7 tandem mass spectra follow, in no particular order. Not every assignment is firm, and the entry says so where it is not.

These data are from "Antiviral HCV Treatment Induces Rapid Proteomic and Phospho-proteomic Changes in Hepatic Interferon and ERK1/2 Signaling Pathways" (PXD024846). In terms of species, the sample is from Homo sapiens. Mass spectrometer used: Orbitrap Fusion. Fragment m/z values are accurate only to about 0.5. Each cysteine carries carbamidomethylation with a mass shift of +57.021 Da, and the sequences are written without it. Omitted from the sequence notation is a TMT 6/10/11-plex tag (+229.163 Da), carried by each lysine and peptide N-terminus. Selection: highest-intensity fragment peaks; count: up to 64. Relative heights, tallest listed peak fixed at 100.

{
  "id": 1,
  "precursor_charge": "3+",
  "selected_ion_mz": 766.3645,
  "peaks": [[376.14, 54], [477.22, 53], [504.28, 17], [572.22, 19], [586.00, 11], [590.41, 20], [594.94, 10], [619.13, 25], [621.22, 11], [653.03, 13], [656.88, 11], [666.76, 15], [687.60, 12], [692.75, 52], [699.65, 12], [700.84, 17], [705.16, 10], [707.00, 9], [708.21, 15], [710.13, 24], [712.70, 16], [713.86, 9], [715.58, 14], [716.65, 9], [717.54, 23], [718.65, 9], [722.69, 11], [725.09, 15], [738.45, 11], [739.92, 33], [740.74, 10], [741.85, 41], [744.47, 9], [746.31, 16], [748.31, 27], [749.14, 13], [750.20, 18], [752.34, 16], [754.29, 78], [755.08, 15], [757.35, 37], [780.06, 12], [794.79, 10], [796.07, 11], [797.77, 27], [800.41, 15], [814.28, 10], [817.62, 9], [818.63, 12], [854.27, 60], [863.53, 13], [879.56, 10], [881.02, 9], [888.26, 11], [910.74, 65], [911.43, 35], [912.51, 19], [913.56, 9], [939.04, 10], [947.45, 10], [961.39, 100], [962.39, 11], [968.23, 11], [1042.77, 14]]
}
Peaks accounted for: no ion series assigned
First choice: unidentified
Neutral mass: 2296.072 Da

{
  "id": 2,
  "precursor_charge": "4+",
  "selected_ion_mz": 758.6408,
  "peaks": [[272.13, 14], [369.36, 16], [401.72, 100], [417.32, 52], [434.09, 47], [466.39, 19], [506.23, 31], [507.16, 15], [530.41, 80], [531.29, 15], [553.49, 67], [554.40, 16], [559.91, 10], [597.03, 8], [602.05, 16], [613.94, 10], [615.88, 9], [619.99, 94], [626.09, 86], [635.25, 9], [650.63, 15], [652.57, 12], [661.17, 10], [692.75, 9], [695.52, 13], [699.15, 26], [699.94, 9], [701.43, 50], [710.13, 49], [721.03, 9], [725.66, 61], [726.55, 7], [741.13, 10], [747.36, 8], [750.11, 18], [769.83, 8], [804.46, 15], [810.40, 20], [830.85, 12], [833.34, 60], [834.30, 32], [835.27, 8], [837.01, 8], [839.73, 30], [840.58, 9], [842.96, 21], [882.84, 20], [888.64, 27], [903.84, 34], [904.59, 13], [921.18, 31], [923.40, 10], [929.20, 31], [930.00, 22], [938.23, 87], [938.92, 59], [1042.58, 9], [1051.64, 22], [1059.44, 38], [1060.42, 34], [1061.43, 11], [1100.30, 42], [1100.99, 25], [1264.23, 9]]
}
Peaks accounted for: b16-H3PO4²⁺ = 938.23, y9²⁺ = 530.41, b8²⁺ = 553.49, y7 = 833.34, y7²⁺ = 417.32, b18²⁺ = 1100.30, y9 = 1059.44, b15²⁺ = 903.84, y7 M+1 = 834.30, y4 = 506.23, b14²⁺ = 839.73, b11²⁺ = 699.15, b21³⁺ = 842.96, y24³⁺ = 882.84, b9²⁺ = 602.05, b10²⁺ = 650.63, y2 = 272.13, y10²⁺ = 613.94, y13-H3PO4²⁺ or y12²⁺ = 721.03, y5 = 635.25, b12²⁺ = 747.36
First choice: RRPGAQPLPPPPPSQS[Phospho]PEPTEPHPR
Chance of being right: 95%
Calculated monoisotopic mass: 3030.5392 Da
Neutral mass: 3030.534 Da
Stretches of unproven order: R2-L8, P13-S14, P17-E18, P19-T20, P22-H23, P24-R25

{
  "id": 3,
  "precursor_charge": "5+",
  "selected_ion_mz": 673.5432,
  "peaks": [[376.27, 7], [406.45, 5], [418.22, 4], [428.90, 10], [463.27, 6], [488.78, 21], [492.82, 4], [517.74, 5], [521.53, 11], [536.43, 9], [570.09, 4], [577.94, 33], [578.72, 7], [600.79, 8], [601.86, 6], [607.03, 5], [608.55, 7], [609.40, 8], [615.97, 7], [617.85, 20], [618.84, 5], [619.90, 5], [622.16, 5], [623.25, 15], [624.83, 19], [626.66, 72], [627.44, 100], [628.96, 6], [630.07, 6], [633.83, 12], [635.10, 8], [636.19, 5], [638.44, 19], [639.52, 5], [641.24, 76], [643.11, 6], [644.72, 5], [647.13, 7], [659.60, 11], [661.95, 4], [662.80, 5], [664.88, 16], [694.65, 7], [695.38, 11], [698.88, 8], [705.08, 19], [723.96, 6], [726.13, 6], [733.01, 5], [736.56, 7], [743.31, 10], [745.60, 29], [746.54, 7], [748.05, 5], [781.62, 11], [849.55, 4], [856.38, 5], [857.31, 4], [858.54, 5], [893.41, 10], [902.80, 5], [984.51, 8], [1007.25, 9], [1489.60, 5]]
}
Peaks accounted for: y9²⁺ = 626.66, y9-H3PO4²⁺ = 577.94, b12²⁺ = 745.60, b10²⁺ = 638.44, y12²⁺ = 781.62, b15-H2O²⁺ or b15-NH3²⁺ = 893.41, b5 = 743.31, b6²⁺ = 428.90, b8²⁺ = 536.43, b17²⁺ = 1007.25, b7 = 984.51, y1 = 376.27, y2 = 463.27, b14²⁺ = 858.54, b6 = 856.38, b12 = 1489.60, b14-H2O²⁺ = 849.55
First choice: EAEALLQSM[Oxidation]GLTPESPIVPPPM[Oxidation]S[Phospho]PSSK
Chance of being right: 95%
Calculated monoisotopic mass: 3362.6796 Da
Neutral mass: 3362.680 Da
Stretches of unproven order: E1-L5, M9-G10, L11-T12, P13-E14, P16-I17, P19-S25

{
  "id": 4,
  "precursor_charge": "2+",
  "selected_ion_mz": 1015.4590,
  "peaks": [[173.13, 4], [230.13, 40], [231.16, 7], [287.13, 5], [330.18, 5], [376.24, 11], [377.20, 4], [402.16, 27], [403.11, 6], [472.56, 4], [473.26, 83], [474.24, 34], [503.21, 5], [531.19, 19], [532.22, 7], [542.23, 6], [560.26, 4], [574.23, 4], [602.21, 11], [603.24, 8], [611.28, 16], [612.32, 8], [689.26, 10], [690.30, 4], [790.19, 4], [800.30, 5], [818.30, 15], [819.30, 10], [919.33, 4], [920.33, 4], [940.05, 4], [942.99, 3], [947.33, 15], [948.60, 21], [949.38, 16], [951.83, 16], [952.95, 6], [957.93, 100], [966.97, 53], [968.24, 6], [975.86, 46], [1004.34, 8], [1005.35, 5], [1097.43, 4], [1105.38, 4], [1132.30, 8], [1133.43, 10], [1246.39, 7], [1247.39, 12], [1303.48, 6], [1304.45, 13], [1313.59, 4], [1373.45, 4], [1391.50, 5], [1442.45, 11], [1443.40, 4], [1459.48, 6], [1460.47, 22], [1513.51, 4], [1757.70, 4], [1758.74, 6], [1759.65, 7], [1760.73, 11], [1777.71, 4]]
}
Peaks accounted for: y2 = 473.26, y2 M+1 = 474.24, b2 = 402.16, b3 = 531.19, b7 = 947.33, b6 = 818.30, y1 = 376.24, b4 = 602.21, b6 M+1 = 819.30, b5 = 689.26, b8 = 1004.34, b9 = 1132.30, b3 M+1 = 532.22, b10 = 1246.39, b13-H3PO4 = 1459.48, b11 = 1303.48, b2 M+1 = 403.11, a3 = 503.21, b1 = 287.13, b8 M+1 = 1005.35, a7 = 919.33, a6 = 790.19, b5 M+1 = 690.30, a4 = 574.23, b12-NH3 = 1373.45, y1 M+1 = 377.20
First choice: GDEASEEGQNGSS[Phospho]PK
Chance of being right: 60%
Next best: GDEASEEGQNGS[Phospho]SPK 40%
Positional isomers that this scan does not fully resolve.
Neutral mass: 2028.903 Da

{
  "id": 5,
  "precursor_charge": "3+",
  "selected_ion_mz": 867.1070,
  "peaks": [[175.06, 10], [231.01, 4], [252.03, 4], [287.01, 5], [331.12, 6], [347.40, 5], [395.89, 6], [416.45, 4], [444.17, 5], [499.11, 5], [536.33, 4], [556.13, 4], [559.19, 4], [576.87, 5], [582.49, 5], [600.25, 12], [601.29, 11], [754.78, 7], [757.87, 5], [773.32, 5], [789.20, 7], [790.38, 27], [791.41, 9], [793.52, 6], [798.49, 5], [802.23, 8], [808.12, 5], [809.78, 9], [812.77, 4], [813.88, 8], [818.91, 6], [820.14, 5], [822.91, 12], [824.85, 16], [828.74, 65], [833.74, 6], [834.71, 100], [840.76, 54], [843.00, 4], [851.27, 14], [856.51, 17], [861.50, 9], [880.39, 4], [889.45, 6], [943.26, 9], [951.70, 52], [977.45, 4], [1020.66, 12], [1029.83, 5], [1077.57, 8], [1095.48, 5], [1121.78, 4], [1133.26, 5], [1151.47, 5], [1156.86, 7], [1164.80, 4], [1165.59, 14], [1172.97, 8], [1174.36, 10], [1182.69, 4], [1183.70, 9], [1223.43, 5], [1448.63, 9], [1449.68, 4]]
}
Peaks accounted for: precursor-H3PO4³⁺ = 834.71, y19²⁺ = 951.70, y8 = 790.38, b4-H3PO4 = 600.25, y1 = 175.06, y8 M+1 = 791.41, precursor-H2O³⁺ = 861.50, y16²⁺ = 802.23, y11 = 1077.57, y8²⁺ = 395.89, y9 = 889.45, y8-NH3 = 773.32, y5 = 499.11, y7²⁺ = 347.40, b9-H3PO4 = 1151.47, b2 = 444.17
First choice: TLSS[Phospho]PSNRPSGETSVPPPPAVGR
Chance of being right: 75%
Next best: TLSSPS[Phospho]NRPSGETSVPPPPAVGR 5%; TLS[Phospho]SPSNRPSGETSVPPPPAVGR 5%; TLSSPSNRPS[Phospho]GETSVPPPPAVGR 5%
Positional isomers that this scan does not fully resolve.
Neutral mass: 2598.299 Da

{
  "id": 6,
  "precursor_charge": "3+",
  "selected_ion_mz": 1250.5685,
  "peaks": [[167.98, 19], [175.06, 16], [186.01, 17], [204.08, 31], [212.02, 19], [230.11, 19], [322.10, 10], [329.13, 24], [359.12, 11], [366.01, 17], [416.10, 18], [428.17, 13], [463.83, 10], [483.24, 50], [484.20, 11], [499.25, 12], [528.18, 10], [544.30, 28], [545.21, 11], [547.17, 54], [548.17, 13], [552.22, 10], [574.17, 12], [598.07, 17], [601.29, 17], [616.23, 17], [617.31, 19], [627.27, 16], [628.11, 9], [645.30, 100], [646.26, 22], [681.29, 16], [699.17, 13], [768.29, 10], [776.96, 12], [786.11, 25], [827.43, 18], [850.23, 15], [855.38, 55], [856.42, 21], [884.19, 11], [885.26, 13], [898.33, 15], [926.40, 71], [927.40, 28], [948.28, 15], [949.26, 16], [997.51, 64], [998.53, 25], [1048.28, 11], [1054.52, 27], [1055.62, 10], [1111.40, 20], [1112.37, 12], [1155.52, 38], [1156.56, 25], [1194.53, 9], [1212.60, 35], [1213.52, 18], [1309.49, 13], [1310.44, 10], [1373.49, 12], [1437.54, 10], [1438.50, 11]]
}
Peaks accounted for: b4 = 645.30, b7 = 926.40, b8 = 997.51, b6 = 855.38, y5 = 547.17, b10 = 1155.52, b11 = 1212.60, b7 M+1 = 927.40, b3 = 544.30, b9 = 1054.52, b8 M+1 = 998.53, b10 M+1 = 1156.56, b1 = 329.13, b4 M+1 = 646.26, b6 M+1 = 856.42, y9 = 1111.40, a4 = 617.31, b11 M+1 = 1213.52, a6 = 827.43, b2 = 416.10, y6-H3PO4 = 616.23, b4-H2O = 627.27, y11²⁺ = 681.29, y1 = 175.06, y8 = 948.28, y8-H3PO4 = 850.23, y5 M+1 = 548.17, y9 M+1 = 1112.37, y13-H3PO4 M+1 = 1438.50, b3 M+1 = 545.21, y13-H3PO4 = 1437.54, y2 = 322.10, y13²⁺ = 768.29, b9 M+1 = 1055.62
First choice: VSQTPIAAGTGPNFSLSDLESSSYYSM[Oxidation]S[Phospho]PGAM[Oxidation]R
Chance of being right: 90%
Next best: VSQTPIAAGTGPNFSLSDLESSSYYS[Phospho]M[Oxidation]SPGAM[Oxidation]R 5%
Positional isomers that this scan does not fully resolve.
Calculated monoisotopic mass: 3748.6841 Da
Neutral mass: 3748.684 Da
Stretches of unproven order: P5-I6, P12-E20, S23-Y24, S26-S28, P29-A31

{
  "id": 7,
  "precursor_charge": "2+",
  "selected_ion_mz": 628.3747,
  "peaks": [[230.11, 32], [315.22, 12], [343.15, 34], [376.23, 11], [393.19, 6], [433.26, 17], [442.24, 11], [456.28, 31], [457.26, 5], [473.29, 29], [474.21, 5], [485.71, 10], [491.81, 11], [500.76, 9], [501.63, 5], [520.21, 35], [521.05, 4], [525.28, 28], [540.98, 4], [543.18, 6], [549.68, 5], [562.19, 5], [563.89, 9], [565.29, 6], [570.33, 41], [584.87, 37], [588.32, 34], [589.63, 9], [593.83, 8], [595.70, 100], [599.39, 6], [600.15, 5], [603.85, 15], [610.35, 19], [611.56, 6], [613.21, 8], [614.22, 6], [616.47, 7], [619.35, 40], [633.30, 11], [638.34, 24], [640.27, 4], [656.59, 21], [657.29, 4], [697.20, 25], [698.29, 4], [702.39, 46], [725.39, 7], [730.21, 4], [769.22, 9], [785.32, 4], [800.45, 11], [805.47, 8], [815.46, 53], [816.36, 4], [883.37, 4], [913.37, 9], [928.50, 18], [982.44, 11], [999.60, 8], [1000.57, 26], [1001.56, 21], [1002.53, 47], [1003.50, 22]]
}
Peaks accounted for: y6-H3PO4 = 815.46, y5-H3PO4 = 702.39, precursor-H2O²⁺ = 619.35, b1 = 343.15, b2 = 456.28, b3-H2O = 525.28, b4-H2O = 638.34, b4 = 656.59, y2 = 433.26, a1 = 315.22, y1 = 376.23, y5 = 800.45, y6 = 913.37, b5-H2O = 805.47, b5-H3PO4 = 725.39, b3 = 543.18, y6-H3PO4 M+1 = 816.36
First choice: LLSIS[Phospho]GK
Chance of being right: 70%
Next best: LLSLS[Phospho]GK 20%
Leucine and isoleucine cannot be told apart here.
Neutral mass: 1254.735 Da